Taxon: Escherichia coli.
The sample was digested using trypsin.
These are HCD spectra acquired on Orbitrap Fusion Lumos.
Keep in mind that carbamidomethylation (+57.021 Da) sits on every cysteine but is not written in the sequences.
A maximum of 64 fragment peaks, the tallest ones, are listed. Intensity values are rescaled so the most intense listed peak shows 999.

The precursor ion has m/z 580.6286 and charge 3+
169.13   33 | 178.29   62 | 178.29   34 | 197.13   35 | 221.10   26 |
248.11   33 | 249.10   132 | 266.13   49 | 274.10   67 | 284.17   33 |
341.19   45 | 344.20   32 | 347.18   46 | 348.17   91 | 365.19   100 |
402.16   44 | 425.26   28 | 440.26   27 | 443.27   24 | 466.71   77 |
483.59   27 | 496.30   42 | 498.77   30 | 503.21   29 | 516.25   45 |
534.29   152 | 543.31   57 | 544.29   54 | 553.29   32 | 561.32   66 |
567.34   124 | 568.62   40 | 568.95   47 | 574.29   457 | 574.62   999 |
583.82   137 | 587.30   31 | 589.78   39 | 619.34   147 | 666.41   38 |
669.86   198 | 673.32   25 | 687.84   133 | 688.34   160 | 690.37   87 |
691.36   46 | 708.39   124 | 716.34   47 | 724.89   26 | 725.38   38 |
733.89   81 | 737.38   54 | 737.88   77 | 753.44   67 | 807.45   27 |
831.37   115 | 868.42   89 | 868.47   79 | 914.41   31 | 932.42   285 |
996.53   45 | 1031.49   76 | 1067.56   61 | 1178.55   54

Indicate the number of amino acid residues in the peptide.
The peptide is 17 residues long.

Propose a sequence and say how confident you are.
SGEQTAVAQDSVAAHLR
Probability: 99%

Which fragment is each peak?
274.10 is b3; 284.17 is y5++; 402.16 is b4; 425.26 is y3; 496.30 is y4; 498.77 is y9++; 503.21 is b5; 534.29 is y10++; 567.34 is y5; 574.62 is parent-H2O+++; 583.82 is y11++; 619.34 is y12++; 666.41 is y6; 669.86 is y13++; 673.32 is b7; 724.89 is y14-H2O++; 725.38 is y14-NH3++; 733.89 is y14++; 753.44 is y7; 868.47 is y8; 996.53 is y9; 1067.56 is y10
Probable second peptide in the scan: QHVPVFVTDEM[+15.9949]VGHK (3+, m/z 580.29): 266.13 is b2; 341.19 is y3; 365.19 is b3; 440.26 is y4; 561.32 is b5; 587.30 is y5; 708.39 is b6; 716.34 is y6; 807.45 is b7; 831.37 is y7; 932.42 is y8; 1031.49 is y9; 1178.55 is y10